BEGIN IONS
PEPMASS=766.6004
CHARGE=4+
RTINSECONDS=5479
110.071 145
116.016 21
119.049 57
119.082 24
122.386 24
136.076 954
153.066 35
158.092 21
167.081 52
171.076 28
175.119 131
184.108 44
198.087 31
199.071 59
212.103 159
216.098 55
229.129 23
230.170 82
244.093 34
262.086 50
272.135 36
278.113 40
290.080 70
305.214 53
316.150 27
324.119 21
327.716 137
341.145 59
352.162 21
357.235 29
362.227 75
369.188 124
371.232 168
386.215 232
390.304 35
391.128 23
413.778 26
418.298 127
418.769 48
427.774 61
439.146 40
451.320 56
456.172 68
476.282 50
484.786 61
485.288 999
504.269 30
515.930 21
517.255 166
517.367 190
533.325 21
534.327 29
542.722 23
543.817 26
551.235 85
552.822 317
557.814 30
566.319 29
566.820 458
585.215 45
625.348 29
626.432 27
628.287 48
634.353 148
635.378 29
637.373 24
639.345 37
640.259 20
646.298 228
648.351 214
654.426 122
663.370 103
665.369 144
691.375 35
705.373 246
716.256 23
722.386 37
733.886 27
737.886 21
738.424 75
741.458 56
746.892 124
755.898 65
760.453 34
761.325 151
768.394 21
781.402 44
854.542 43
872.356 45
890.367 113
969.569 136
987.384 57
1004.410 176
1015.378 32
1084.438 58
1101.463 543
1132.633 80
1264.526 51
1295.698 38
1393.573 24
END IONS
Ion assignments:
- imm H, 110.071
- imm Y, 136.076
- y1-NH3, 158.092
- y1, 175.119
- PN-CO internal, 184.108
- NT-H2O internal, 198.087
- PN internal, 212.103
- NT internal, 216.098
- NE internal, 244.093
- TC(+57.02) internal, 262.086
- y2-NH3, 272.135
- YN internal, 278.113
- C(+57.02)E internal, 290.080
- cleaved tag, 305.214
- SLD internal, 316.150
- b3²⁺, 327.716
- PNE internal, 341.145
- b4-H2O²⁺, 362.227
- y3-NH3, 369.188
- b4²⁺, 371.232
- y3, 386.215
- a1, 390.304
- TC(+57.02)E internal, 391.128
- b1, 418.298
- b5-H2O²⁺, 418.769
- b5²⁺, 427.774
- PNED internal, 456.172
- b6-H2O²⁺, 476.282
- b6²⁺, 485.288
- y4, 517.255
- b2, 517.367
- y9-NH3²⁺, 542.722
- y9²⁺, 551.235
- b7-H2O²⁺, 557.814
- b7²⁺, 566.820
- PNEDE internal, 585.215
- a3, 626.432
- y5-H2O, 628.287
- b8-H2O²⁺, 639.345
- y5, 646.298
- b8²⁺, 648.351
- b3, 654.426
- b9²⁺, 705.373
- PNEDEM internal, 716.256
- b4, 741.458
- b10-H2O²⁺, 746.892
- b10²⁺, 755.898
- y6, 761.325
- b5, 854.542
- y7-H2O, 872.356
- y7, 890.367
- b6, 969.569
- y8-NH3, 987.384
- y8, 1004.410
- y9-NH3, 1084.438
- y9, 1101.463
- b7, 1132.633
- y10, 1264.526
- b8, 1295.698
- y11, 1393.573
Peptide call: (+304.21)-IVHSLDYYNTC(+57.02)EYPNEDEMPNR (prob. 0.99)
Modifications: a TMTpro tag on the N-terminus and carbamidomethylation on C11
Chemical formula: C126[13C]7H196N32[15N]2O45S2
Calculated mass: 3062.3711 Da
Precursor error: +0.5 ppm
Matched intensity: 80%
Backbone bonds with an ion: 20 of 21
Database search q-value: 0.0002
Protein's organism: Homo sapiens
Order not fixed by the main ion series: P20-N21

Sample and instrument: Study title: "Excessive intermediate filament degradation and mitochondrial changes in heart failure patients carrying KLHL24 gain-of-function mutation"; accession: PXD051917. Sample origin: Homo sapiens. The peptides result from digestion with trypsin. Acquired on Orbitrap Exploris 480 with HCD.